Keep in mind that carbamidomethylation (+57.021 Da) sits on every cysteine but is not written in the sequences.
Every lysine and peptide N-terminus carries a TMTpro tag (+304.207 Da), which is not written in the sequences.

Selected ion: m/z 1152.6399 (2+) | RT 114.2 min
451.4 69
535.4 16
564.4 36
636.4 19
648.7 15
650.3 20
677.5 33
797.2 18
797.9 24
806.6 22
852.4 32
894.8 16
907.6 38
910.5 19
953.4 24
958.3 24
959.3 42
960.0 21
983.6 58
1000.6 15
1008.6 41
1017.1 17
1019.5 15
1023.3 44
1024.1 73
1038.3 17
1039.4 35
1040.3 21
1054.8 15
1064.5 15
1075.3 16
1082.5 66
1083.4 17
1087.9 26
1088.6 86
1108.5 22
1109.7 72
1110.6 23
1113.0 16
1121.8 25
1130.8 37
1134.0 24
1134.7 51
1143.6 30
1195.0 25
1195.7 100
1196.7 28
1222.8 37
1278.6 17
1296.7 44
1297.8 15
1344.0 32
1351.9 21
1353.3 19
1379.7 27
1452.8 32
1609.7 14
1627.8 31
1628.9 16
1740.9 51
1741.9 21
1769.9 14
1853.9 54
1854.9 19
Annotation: 451.4 (y1), 535.4 (b2), 564.4 (y2), 636.4 (b3), 677.5 (y3), 806.6 (y4), 852.4 (b5), 907.6 (y5), 953.4 (b6), 1008.6 (y6), 1064.5 (b7-H2O), 1082.5 (b7), 1083.4 (b7 isotope), 1109.7 (y7), 1110.6 (y7 isotope), 1143.6 (p-H2O++), 1195.7 (b8), 1196.7 (b8 isotope), 1222.8 (y8), 1278.6 (b9-H2O), 1296.7 (b9), 1297.8 (b9 isotope), 1351.9 (y9), 1379.7 (b10-H2O), 1452.8 (y10), 1609.7 (b12-H2O), 1627.8 (b12), 1628.9 (b12 isotope), 1740.9 (b13), 1741.9 (b13 isotope), 1769.9 (y13), 1853.9 (b14), 1854.9 (b14 isotope)
Sequence: TETSETEITTTEIIK
Confidence: 99%
Modifications: only the fixed ones | Precursor error: +2.1 ppm | Source protein: Nucleosome-remodeling factor subunit BPTF (BPTF, Q12830) | Protein's organism: Homo sapiens | Measured neutral mass: 2303.265 Da

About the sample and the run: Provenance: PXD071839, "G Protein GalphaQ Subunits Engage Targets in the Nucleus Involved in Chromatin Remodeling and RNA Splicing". The sample was obtained from Homo sapiens. Sample details: strain: HEK293A; material: cells; extract: streptavidin pulldown of biotinylated proteins; multiplexed conditions: Galphaq(Q209L)-TurboID, Galphaq(wild type)-TurboID, TurboID-CaaX control. Proteins were cut into peptides with trypsin. MS instrument: Orbitrap Fusion | fragmentation: CID. Expect fragment mass errors of up to 0.5 m/z.